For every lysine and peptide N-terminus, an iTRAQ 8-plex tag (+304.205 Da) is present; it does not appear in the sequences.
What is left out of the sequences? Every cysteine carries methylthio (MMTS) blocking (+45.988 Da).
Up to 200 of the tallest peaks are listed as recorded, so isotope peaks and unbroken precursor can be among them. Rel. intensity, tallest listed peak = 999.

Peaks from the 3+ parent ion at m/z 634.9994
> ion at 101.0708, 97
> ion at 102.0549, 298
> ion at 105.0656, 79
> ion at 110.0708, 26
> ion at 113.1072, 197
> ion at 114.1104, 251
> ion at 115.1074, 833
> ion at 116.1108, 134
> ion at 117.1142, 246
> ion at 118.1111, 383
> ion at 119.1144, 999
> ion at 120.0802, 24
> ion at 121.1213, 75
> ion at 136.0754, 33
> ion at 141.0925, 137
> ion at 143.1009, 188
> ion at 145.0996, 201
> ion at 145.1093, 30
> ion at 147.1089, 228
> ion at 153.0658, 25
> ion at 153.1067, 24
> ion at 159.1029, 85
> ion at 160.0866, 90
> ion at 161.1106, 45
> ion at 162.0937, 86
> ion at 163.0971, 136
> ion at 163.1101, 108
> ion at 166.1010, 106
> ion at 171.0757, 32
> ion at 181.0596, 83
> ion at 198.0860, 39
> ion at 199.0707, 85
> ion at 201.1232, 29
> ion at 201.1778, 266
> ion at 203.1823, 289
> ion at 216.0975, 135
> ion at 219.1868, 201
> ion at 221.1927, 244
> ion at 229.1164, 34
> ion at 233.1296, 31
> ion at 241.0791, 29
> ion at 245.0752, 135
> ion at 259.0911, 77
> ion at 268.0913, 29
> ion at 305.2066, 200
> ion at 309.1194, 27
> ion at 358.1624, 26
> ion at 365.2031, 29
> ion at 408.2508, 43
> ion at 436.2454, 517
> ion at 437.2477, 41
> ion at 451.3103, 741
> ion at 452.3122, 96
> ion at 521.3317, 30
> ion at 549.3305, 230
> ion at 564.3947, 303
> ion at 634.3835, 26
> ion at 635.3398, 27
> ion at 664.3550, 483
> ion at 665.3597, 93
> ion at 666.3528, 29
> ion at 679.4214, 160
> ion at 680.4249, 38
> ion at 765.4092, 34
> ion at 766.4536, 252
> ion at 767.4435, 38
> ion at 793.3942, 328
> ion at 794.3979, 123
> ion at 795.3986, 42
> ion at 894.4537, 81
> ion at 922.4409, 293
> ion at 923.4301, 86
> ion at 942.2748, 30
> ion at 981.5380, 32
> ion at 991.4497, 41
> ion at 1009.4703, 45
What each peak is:
101.0708,immonium Q
102.0549,immonium E
113.1072,reporter ion
114.1104,reporter ion
115.1074,reporter ion
116.1108,reporter ion
117.1142,reporter ion
118.1111,reporter ion
119.1144,reporter ion
121.1213,reporter ion
229.1164,internal LD
241.0791,internal EE-H2O
245.0752,internal DE
259.0911,internal EE
305.2066,cleaved tag
408.2508,a1
436.2454,b1
437.2477,b1 isotope
451.3103,y1
452.3122,y1 isotope
521.3317,a2
549.3305,b2
564.3947,y2
664.3550,b3
665.3597,b3 isotope
679.4214,y3
680.4249,y3 isotope
766.4536,y4
793.3942,b4
794.3979,b4 isotope
795.3986,b4 2nd isotope
922.4409,b5
981.5380,y6
991.4497,b6-H2O
1009.4703,b6
Interpretation: MLDEESQSDLK
Certainty: 99%
PTMs: only the fixed ones
Molecular formula: C66[13C]14H135N19[15N]2O29S
Theoretical neutral mass: 1901.9866 Da
Mass error: -5.4 ppm
Matched intensity: 69%
Bonds covered: 10 of 10
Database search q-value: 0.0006
Measured neutral mass: 1901.976 Da
Order not fixed by the main ion series: none

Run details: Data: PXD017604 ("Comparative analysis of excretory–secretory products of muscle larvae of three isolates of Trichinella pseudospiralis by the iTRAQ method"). The sample derives from Trichinella pseudospiralis. The sample: material: excretory-secretory products of muscle larvae; time: muscle larva stage; isolates mixed: USA, Australia, Russia (2 channels each). The digesting enzyme was trypsin. Measured on Q Exactive.